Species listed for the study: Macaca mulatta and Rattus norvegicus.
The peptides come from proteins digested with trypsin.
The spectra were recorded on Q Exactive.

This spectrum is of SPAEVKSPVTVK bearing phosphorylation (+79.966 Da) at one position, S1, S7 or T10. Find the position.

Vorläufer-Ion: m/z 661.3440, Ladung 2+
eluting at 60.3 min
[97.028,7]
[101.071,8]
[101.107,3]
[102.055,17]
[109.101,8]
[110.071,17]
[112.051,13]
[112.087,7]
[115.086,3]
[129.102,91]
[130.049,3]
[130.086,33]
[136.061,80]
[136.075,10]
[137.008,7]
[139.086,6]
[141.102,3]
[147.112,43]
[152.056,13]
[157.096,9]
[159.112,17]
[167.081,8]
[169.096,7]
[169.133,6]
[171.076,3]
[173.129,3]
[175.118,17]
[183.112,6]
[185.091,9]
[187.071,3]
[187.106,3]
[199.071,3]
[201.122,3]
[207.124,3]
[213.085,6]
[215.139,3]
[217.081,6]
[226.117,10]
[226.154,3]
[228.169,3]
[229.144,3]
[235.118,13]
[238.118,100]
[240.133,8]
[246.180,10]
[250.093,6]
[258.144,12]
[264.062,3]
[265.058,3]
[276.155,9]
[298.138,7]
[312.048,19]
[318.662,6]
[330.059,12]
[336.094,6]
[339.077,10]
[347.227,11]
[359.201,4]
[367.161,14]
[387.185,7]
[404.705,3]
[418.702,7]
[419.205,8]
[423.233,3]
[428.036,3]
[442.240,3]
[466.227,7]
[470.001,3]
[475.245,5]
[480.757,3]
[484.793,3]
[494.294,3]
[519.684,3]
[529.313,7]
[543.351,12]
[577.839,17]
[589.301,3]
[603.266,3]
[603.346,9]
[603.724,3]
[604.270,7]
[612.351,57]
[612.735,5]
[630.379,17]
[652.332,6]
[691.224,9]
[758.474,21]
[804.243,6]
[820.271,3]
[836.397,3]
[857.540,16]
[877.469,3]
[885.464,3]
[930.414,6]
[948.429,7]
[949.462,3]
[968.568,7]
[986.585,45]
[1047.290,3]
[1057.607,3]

The answer is S1, corresponding to S(ph)PAEVKSPVTVK. Modification at S1 explains y6 at 630.379, y7 at 758.474 and y9 at 986.585; modification at S7 does not. Compatible with y6 at 630.379, y7 at 758.474 and y9 at 986.585: S1. Not compatible: T10.

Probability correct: 0.99
Matched peaks: y1 at 147.112, y2 at 246.180, y3 at 347.227, y5 at 543.351, y6 at 630.379, y7 at 758.474, y8 at 857.540, y9 at 986.585, y10++ at 529.313, y11++ at 577.839, b2 at 265.058, b3 at 336.094, y1-H2O at 129.102, y1-NH3 at 130.086, y2-H2O at 228.169, y9-H2O at 968.568, y9-H2O++ at 484.793, b2-H3PO4 at 167.081, b3-H3PO4 at 238.118, b4-H3PO4 at 367.161, b5-H3PO4 at 466.227, b9-H3PO4 at 877.469, precursor-H3PO4++ at 612.351, precursor-H2O++ at 652.332, internal-PA-CO at 141.102, internal-SP-CO at 157.096, internal-PA at 169.096, internal-VT-CO at 173.129, internal-VT-H2O at 183.112, internal-SP at 185.091, internal-VT at 201.122, internal-PAE at 298.138, imm(K) at 101.107, imm(E) at 102.055